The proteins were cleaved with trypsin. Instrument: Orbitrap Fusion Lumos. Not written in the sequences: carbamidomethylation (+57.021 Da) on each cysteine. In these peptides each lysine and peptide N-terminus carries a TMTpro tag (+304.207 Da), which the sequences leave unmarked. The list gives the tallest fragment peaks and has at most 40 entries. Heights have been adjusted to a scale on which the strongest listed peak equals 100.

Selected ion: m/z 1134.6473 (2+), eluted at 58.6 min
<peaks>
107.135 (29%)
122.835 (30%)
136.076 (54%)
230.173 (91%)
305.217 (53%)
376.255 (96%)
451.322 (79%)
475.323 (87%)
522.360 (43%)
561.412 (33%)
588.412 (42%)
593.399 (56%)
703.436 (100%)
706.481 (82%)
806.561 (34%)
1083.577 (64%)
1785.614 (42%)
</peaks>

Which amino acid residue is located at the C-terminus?
K = lysine.

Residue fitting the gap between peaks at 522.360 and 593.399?
The residue matching the gap of 71.039 is alanine (A), residue mass 71.037.

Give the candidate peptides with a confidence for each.
AVLDSYEYFAVLAAK 0.99

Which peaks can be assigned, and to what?
  136.076 imm. Y
  305.217 intact tag
  376.255 b1
  451.322 y1
  475.323 b2
  522.360 y2
  588.412 b3
  593.399 y3
  703.436 b4
  706.481 y4